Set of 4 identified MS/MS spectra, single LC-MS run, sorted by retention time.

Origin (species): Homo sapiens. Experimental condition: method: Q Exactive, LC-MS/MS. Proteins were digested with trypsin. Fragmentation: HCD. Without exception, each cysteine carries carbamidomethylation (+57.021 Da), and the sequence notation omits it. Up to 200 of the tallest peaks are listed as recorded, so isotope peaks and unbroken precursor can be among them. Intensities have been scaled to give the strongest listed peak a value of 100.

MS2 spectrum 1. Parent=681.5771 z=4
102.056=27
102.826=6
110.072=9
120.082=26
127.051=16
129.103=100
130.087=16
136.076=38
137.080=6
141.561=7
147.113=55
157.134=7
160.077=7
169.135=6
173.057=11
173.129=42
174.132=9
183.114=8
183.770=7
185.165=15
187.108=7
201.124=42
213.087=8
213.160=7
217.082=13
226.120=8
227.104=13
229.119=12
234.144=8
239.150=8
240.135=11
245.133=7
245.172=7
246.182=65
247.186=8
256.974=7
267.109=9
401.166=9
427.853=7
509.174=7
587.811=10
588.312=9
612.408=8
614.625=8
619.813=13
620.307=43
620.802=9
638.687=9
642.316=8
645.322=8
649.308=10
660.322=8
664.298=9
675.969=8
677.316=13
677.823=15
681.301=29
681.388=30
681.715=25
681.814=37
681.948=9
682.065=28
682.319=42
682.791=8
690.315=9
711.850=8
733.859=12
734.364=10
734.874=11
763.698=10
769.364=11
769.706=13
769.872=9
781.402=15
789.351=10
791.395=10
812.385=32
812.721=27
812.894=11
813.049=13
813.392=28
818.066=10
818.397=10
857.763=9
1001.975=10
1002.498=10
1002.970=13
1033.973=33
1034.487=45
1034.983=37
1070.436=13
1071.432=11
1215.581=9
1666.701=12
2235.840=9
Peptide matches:
  GDVEQKPESESALDM(+15.99)RTGLTSDDVK, 90%
From protein: Probable E3 ubiquitin-protein ligase HERC1 (HERC1, Q15751) | Residues: 2426-2450
Peak labels:
| m/z | ion |
|---|---|
| 147.113 | y1 +K |
| 246.182 | y2 +V |
| 619.813 | y11++ |
| 677.316 | y12++ +D |
| 733.859 | y13++ +L |
| 1033.973 | y19++ |
| 818.066 | y22+++ +EQK |
| 173.057 | b2 +GD |
| 401.166 | b4 +VE |
| 129.103 | y1-H2O |
| 130.087 | y1-NH3 |
| 587.811 | y11-CH4SO++ |
| 645.322 | y12-CH4SO++ |
| 102.056 | immonium E |
| 247.186 | y2 isotope |
| 588.312 | y11-CH4SO++ isotope |
| 677.823 | y12++ isotope |
| 734.364 | y13++ isotope |
| 818.397 | y22+++ isotope |

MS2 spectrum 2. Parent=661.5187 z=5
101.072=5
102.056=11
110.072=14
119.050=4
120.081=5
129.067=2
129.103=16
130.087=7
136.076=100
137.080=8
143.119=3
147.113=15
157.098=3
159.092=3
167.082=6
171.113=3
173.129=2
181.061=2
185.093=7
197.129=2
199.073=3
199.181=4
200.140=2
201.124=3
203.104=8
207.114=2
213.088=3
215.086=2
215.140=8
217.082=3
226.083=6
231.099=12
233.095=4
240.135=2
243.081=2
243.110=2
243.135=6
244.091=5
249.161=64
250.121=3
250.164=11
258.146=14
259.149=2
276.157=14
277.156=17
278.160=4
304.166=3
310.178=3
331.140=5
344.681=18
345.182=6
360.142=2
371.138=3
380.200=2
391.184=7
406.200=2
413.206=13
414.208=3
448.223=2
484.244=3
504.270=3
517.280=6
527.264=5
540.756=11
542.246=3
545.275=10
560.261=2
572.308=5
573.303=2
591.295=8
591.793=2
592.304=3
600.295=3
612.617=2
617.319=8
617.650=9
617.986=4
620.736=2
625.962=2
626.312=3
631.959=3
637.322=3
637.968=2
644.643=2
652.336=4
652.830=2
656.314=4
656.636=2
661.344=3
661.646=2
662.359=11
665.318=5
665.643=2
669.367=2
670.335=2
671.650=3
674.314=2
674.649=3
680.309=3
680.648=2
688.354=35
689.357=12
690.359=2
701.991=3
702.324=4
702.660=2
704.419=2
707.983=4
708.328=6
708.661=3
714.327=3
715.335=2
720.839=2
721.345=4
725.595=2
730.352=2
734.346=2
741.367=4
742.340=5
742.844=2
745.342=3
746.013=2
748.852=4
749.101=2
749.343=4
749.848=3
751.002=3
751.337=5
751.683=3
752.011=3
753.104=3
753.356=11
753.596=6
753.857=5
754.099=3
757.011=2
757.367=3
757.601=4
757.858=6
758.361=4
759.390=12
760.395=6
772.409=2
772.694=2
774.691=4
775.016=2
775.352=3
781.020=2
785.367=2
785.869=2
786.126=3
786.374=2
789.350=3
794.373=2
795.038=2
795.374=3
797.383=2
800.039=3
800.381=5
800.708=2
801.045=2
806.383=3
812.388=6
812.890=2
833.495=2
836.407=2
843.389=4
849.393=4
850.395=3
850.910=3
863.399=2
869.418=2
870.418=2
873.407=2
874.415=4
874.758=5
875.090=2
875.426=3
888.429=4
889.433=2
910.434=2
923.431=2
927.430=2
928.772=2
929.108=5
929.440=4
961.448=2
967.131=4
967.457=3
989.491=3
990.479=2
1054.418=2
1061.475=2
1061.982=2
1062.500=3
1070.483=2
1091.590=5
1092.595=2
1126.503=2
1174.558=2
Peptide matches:
  YLENYDAIRVTHETSAHEGQTEAPSIDEK, 90%
From protein: Ubiquitin carboxyl-terminal hydrolase isozyme L3 (UCHL3, P15374) | Residues: 137-165
Peak labels:
| m/z | ion |
|---|---|
| 147.113 | y1 +K |
| 276.157 | y2 +E |
| 391.184 | y3 +D |
| 504.270 | y4 +I |
| 591.295 | y5 +S |
| 688.354 | y6 +P |
| 344.681 | y6++ |
| 759.390 | y7 +A |
| 380.200 | y7++ |
| 888.429 | y8 +E |
| 989.491 | y9 +T |
| 1174.558 | y11 +GQ |
| 720.839 | y13++ +HE |
| 874.415 | y24+++ |
| 928.772 | y25+++ +Y |
| 277.156 | b2 +YL |
| 406.200 | b3 +E |
| 129.103 | y1-H2O |
| 130.087 | y1-NH3 |
| 258.146 | y2-H2O |
| 670.335 | y6-H2O |
| 794.373 | b13-NH3++ |
| 249.161 | a2 |
| 157.098 | internal-PS-CO |
| 167.082 | internal-PS-H2O |
| 173.129 | internal-VT-CO |
| 185.093 | internal-PS |
| 201.124 | internal-VT |
| 203.104 | internal-ET-CO |
| 213.088 | internal-ET-H2O |
| 215.140 | internal-LE-CO |
| 226.083 | internal-EN-H2O |
| 231.099 | internal-ET |
| 243.135 | internal-LE |
| 244.091 | internal-EN |
| 413.206 | internal-PSID |
| 542.246 | internal-PSIDE |
| 101.072 | immonium Q |
| 102.056 | immonium E |
| 110.072 | immonium H |
| 136.076 | immonium Y |
| 137.080 | immonium Y isotope |
| 250.164 | a2 isotope |
| 259.149 | y2-H2O isotope |
| 278.160 | b2 isotope |
| 345.182 | y6++ isotope |
| 414.208 | internal-PSID isotope |
| 689.357 | y6 isotope |
| 690.359 | y6 2nd isotope |
| 760.395 | y7 isotope |
| 889.433 | y8 isotope |
| 929.108 | y25+++ isotope |
| 929.440 | y25+++ 2nd isotope |

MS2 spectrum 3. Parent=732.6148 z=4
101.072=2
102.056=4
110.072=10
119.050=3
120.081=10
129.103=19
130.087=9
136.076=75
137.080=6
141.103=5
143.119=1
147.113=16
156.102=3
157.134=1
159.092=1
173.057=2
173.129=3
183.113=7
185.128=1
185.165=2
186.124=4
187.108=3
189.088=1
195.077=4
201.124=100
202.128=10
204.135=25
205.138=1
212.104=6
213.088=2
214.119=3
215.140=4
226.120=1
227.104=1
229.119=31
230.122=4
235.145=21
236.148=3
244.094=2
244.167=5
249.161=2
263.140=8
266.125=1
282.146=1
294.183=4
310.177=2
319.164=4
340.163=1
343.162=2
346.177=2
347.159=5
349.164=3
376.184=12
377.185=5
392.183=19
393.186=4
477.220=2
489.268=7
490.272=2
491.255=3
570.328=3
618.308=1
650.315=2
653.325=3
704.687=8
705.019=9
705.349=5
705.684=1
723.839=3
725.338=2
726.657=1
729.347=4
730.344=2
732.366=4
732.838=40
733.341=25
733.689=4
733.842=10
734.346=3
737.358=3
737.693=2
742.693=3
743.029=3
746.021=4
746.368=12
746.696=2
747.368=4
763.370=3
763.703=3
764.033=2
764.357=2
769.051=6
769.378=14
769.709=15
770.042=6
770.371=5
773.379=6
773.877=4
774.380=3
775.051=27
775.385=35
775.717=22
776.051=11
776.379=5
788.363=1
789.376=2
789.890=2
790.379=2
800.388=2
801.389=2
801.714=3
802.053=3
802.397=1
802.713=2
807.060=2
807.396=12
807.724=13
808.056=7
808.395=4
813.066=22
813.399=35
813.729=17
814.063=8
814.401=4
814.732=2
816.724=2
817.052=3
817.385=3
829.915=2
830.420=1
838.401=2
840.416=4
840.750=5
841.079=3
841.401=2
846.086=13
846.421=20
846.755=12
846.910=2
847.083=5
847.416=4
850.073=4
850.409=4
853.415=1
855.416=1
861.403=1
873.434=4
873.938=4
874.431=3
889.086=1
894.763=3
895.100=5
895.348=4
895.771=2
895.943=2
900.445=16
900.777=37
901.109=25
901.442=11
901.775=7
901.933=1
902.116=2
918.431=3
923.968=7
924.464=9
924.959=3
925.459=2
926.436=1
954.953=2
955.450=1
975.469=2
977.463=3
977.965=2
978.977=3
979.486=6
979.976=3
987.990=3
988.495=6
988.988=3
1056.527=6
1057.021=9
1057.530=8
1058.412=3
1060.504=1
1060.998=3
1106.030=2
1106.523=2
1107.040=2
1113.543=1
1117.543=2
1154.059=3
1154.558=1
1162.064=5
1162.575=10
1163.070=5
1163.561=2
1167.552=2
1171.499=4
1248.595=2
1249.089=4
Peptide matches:
  DLYVNPNHQTSLGQERLTDQEIGDGK, 99%
From protein: Brefeldin A-inhibited guanine nucleotide-exchange protein 2 (ARFGEF2, Q9Y6D5) | Residues: 580-605
Peak labels:
| m/z | ion |
|---|---|
| 147.113 | y1 +K |
| 204.135 | y2 +G |
| 319.164 | y3 +D |
| 376.184 | y4 +G |
| 489.268 | y5 +I |
| 618.308 | y6 +E |
| 746.368 | y7 +Q |
| 861.403 | y8 +D |
| 773.379 | y14++ |
| 829.915 | y15++ +L |
| 873.434 | y16++ +S |
| 923.968 | y17++ +T |
| 987.990 | y18++ +Q |
| 1056.527 | y19++ +H |
| 704.687 | y19+++ |
| 1113.543 | y20++ +N |
| 742.693 | y20+++ |
| 1162.064 | y21++ +P |
| 775.051 | y21+++ |
| 813.066 | y22+++ +N |
| 846.086 | y23+++ +V |
| 900.445 | y24+++ +Y |
| 229.119 | b2 +DL |
| 392.183 | b3 +Y |
| 491.255 | b4 +V |
| 477.220 | b8++ |
| 129.103 | y1-H2O |
| 130.087 | y1-NH3 |
| 186.124 | y2-H2O |
| 187.108 | y2-NH3 |
| 729.347 | y7-NH3 |
| 978.977 | y18-H2O++ |
| 979.486 | y18-NH3++ |
| 918.431 | b16-NH3++ |
| 201.124 | a2 |
| 173.057 | internal-GD |
| 189.088 | internal-TS |
| 212.104 | internal-NP |
| 214.119 | internal-VN |
| 215.140 | internal-LT |
| 235.145 | internal-YV-CO |
| 244.094 | internal-DQ |
| 263.140 | internal-YV |
| 266.125 | internal-HQ |
| 343.162 | internal-IGDG |
| 349.164 | internal-PNH |
| 377.185 | internal-YVN |
| 101.072 | immonium Q |
| 102.056 | immonium E |
| 110.072 | immonium H |
| 136.076 | immonium Y |
| 137.080 | immonium Y isotope |
| 202.128 | a2 isotope |
| 205.138 | y2 isotope |
| 230.122 | b2 isotope |
| 236.148 | internal-YV-CO isotope |
| 393.186 | b3 isotope |
| 490.272 | y5 isotope |
| 705.019 | y19+++ isotope |
| 705.349 | y19+++ 2nd isotope |
| 705.684 | y19+++ 3rd isotope |
| 730.344 | y7-NH3 isotope |
| 743.029 | y20+++ isotope |
| 747.368 | y7 isotope |
| 773.877 | y14++ isotope |
| 774.380 | y14++ 2nd isotope |
| 775.385 | y21+++ isotope |
| 775.717 | y21+++ 2nd isotope |
| 776.051 | y21+++ 3rd isotope |
| 813.399 | y22+++ isotope |
| 813.729 | y22+++ 2nd isotope |
| 814.063 | y22+++ 3rd isotope |
| 830.420 | y15++ isotope |
| 846.421 | y23+++ isotope |
| 846.755 | y23+++ 2nd isotope |
| 847.083 | y23+++ 3rd isotope |
| 873.938 | y16++ isotope |
| 900.777 | y24+++ isotope |
| 901.109 | y24+++ 2nd isotope |
| 901.442 | y24+++ 3rd isotope |
| 924.464 | y17++ isotope |
| 924.959 | y17++ 2nd isotope |
| 925.459 | y17++ 3rd isotope |
| 988.495 | y18++ isotope |
| 988.988 | y18++ 2nd isotope |
| 1057.021 | y19++ isotope |
| 1057.530 | y19++ 2nd isotope |
| 1162.575 | y21++ isotope |
| 1163.070 | y21++ 2nd isotope |

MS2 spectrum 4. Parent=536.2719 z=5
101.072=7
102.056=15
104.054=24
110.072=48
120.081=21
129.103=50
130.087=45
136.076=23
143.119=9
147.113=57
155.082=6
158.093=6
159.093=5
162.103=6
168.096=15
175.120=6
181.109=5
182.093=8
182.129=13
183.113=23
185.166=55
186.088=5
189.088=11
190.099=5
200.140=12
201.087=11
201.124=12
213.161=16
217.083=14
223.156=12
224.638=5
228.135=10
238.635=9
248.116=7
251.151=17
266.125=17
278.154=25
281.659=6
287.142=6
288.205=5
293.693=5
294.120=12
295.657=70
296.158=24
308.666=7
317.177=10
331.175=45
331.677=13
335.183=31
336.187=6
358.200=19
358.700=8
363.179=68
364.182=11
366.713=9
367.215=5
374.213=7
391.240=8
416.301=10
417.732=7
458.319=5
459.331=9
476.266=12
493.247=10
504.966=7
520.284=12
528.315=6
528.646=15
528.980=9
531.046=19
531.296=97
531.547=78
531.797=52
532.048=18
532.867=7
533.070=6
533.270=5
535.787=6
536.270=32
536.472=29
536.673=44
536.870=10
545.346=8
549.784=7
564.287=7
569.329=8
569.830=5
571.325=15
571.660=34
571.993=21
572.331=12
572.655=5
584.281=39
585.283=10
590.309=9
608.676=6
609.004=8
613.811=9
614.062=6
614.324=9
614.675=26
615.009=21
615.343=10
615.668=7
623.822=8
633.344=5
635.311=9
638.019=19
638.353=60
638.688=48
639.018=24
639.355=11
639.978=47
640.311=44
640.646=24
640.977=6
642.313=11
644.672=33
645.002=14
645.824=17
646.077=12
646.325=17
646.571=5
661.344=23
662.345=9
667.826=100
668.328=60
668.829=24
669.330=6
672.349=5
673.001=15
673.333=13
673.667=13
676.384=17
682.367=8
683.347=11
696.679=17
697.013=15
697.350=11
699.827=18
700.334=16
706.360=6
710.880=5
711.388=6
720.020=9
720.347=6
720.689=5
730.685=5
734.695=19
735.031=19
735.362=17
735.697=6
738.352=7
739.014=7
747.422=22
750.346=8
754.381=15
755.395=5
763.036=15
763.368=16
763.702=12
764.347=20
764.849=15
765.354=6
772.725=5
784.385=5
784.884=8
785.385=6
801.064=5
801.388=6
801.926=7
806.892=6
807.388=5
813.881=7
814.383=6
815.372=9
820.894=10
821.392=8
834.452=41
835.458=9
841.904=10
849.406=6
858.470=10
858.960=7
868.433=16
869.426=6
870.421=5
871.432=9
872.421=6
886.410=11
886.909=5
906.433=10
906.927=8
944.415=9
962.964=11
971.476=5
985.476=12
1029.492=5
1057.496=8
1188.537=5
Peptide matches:
  PGAHINAVGASRPDWRELDDELMK, 99%
From protein: Ketimine reductase mu-crystallin (CRYM, Q14894) | Residues: 219-242
Peak labels:
| m/z | ion |
|---|---|
| 147.113 | y1 +K |
| 278.154 | y2 +M |
| 391.240 | y3 +L |
| 520.284 | y4 +E |
| 635.311 | y5 +D |
| 667.826 | y10++ |
| 639.978 | y16+++ |
| 673.001 | y17+++ +V |
| 696.679 | y18+++ +A |
| 734.695 | y19+++ +N |
| 155.082 | b2 +PG |
| 363.179 | b4 +AH |
| 182.093 | b4++ |
| 476.266 | b5 +I |
| 238.635 | b5++ |
| 590.309 | b6 +N |
| 295.657 | b6++ |
| 661.344 | b7 +A |
| 331.175 | b7++ |
| 672.349 | b14++ |
| 720.020 | b20+++ |
| 763.036 | b21+++ +E |
| 129.103 | y1-H2O |
| 130.087 | y1-NH3 |
| 374.213 | y3-NH3 |
| 287.142 | b6-NH3++ |
| 335.183 | a4 |
| 633.344 | a7 |
| 532.867 | p-NH3^5 |
| 536.270 | p^5 |
| 228.135 | internal-AVG |
| 266.125 | internal-GAH |
| 102.056 | immonium E |
| 104.054 | immonium M |
| 110.072 | immonium H |
| 159.093 | immonium W |
| 296.158 | b6++ isotope |
| 331.677 | b7++ isotope |
| 336.187 | a4 isotope |
| 364.182 | b4 isotope |
| 533.070 | p-NH3^5 isotope |
| 533.270 | p-NH3^5 2nd isotope |
| 536.472 | p^5 isotope |
| 536.673 | p^5 2nd isotope |
| 536.870 | p^5 3rd isotope |
| 640.311 | y16+++ isotope |
| 640.646 | y16+++ 2nd isotope |
| 640.977 | y16+++ 3rd isotope |
| 662.345 | b7 isotope |
| 668.328 | y10++ isotope |
| 668.829 | y10++ 2nd isotope |
| 669.330 | y10++ 3rd isotope |
| 673.333 | y17+++ isotope |
| 673.667 | y17+++ 2nd isotope |
| 697.013 | y18+++ isotope |
| 697.350 | y18+++ 2nd isotope |
| 735.031 | y19+++ isotope |
| 735.362 | y19+++ 2nd isotope |
| 735.697 | y19+++ 3rd isotope |
| 763.368 | b21+++ isotope |
| 763.702 | b21+++ 2nd isotope |